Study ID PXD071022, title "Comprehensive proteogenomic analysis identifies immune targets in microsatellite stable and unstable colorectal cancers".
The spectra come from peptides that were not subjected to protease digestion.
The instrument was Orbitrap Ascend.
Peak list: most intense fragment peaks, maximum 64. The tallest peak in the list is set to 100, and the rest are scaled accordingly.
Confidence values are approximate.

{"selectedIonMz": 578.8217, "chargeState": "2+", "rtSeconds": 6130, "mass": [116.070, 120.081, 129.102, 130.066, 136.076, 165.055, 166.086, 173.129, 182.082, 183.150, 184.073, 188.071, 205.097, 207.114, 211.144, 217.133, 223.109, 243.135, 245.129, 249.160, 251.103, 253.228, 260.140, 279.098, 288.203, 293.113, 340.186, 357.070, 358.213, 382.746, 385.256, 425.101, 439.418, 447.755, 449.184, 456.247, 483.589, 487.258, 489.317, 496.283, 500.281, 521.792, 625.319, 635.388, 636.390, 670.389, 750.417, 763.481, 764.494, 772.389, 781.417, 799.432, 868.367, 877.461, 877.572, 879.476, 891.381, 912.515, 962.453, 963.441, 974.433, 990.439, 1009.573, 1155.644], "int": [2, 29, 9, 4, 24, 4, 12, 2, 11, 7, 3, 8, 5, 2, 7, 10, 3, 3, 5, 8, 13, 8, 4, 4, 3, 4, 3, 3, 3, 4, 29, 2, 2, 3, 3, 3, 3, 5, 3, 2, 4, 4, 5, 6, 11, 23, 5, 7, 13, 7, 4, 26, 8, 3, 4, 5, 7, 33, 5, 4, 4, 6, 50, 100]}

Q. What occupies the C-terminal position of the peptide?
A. P, that is, proline.

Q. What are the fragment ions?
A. {"116.07": "y1", "120.08": "immonium F", "217.13": "a2", "245.13": "b2", "340.19": "PLE internal", "358.21": "b3", "385.26": "y3", "447.76": "y8-H2O++", "487.26": "b4", "496.28": "y9-H2O++", "500.28": "y4", "625.32": "PLEGLD internal", "670.39": "y6", "772.39": "b7", "781.42": "y7-H2O", "799.43": "y7", "912.52": "y8", "1009.57": "y9"}

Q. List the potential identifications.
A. FPLEGLDLRP
Est. probability: 99%

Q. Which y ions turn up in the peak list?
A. y1, y3, y4, y6, y7, y8 and y9.

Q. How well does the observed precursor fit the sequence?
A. The calculated m/z equals 578.8217; accordingly, the error equals 0.0 ppm.

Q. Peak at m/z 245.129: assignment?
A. m/z 245.129 is labelled b2, which refers to the first 2 residues (FP), charge 1+.

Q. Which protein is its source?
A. Ubiquitin carboxyl-terminal hydrolase 20 (USP20, Q9Y2K6), residues 605 to 614.